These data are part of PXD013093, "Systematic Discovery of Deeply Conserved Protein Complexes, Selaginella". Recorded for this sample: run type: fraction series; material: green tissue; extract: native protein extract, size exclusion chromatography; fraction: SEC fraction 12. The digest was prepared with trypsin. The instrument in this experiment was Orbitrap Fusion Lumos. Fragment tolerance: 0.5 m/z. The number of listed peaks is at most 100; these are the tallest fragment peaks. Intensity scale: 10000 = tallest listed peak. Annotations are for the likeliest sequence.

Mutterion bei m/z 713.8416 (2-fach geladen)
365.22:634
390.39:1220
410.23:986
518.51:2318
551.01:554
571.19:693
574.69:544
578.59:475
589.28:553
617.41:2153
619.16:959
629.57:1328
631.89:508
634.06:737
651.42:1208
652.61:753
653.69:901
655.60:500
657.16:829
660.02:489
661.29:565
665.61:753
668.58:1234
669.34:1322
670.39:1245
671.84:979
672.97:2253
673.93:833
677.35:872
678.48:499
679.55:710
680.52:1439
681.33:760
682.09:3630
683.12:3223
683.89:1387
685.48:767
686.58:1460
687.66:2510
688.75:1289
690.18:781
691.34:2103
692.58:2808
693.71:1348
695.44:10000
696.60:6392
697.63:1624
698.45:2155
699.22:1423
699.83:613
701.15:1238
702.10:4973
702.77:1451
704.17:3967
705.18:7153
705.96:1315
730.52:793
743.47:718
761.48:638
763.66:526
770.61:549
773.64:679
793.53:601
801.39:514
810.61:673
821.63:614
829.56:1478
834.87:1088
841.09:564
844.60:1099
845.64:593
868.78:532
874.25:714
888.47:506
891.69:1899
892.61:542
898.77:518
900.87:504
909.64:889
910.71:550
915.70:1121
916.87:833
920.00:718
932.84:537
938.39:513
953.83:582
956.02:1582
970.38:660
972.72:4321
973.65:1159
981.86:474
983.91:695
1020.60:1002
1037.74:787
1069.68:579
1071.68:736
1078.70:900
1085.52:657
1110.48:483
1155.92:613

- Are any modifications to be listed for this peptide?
  Yes, specifically oxidation on M4.

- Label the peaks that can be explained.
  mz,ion
390.39,y3
518.51,y4
617.41,y5
679.55,b7-H2O
705.18,p-H2O++
730.52,y6
793.53,b8-NH3
810.61,b8
844.60,y7
845.64,y7 iso1
891.69,b9-H2O
909.64,b9
910.71,b9 iso1
915.70,y8
916.87,y8 iso1
1020.60,b10-NH3
1037.74,b10
1078.70,y9

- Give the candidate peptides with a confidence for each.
  SGGM(ox)YANLVQSQR
How sure: almost certain

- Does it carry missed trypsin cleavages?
  No site was missed.

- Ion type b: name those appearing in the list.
  b8, b9 and b10.